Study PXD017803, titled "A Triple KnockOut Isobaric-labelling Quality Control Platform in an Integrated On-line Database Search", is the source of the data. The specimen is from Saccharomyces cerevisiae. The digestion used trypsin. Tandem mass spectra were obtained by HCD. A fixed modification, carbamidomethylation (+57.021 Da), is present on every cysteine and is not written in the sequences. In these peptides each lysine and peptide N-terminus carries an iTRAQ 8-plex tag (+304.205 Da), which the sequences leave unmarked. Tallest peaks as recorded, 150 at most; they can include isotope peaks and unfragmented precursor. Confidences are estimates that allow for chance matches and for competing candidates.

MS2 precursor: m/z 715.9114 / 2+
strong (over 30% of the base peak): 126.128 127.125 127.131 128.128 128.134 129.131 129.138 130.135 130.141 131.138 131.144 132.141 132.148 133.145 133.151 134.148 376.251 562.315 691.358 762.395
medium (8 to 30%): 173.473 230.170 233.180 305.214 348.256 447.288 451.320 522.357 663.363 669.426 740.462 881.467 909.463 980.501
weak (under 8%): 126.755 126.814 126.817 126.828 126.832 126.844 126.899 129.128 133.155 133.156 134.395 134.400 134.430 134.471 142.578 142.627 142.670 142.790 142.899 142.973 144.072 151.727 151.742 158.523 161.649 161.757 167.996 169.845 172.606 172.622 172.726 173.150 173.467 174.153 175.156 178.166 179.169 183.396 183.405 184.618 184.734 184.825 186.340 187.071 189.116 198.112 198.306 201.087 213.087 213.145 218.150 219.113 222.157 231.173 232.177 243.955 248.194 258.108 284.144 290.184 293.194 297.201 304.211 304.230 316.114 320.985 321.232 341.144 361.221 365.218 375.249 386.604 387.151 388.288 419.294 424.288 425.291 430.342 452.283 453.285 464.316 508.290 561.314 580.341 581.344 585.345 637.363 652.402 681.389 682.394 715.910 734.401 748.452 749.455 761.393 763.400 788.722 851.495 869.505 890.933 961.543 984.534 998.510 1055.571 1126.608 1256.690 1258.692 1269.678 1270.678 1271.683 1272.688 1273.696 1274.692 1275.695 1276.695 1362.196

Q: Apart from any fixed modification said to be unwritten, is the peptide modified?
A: No, there is none to report.

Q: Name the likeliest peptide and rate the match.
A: AADEAFAK
Estimated confidence: confident, 99%

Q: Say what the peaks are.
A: 451.32 (y(1) +K), 522.36 (y(2) +A), 669.43 (y(3) +F), 740.46 (y(4) +A), 869.51 (y(5) +E), 984.53 (y(6) +D), 1055.57 (y(7) +A), 376.25 (b(1) +A), 447.29 (b(2) +A), 562.32 (b(3) +D), 691.36 (b(4) +E), 762.40 (b(5) +A), 909.46 (b(6) +F), 980.50 (b(7) +A), 652.40 (y(3)-NH3), 851.50 (y(5)-H2O), 348.26 (a(1)), 419.29 (a(2)), 663.36 (a(4)), 734.40 (a(5)), 881.47 (a(6)), 715.91 (p++), 316.11 (internal ADE), 387.15 (internal ADEA), 305.21 (cleaved tag), 763.40 (b(5) M+1)

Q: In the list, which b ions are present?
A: b1, b2, b3, b4, b5, b6 and b7.

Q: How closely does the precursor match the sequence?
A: The calculated m/z is 715.9086, so the error is +3.9 ppm.

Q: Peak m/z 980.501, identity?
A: m/z 980.501 is b(7): the first 7 residues (AADEAFA), charge 1+.

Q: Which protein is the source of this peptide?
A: Ribosome-associated molecular chaperone SSB2 (SSB2, P40150), residues 531 to 538 (not unique: other genes encoding it, 1).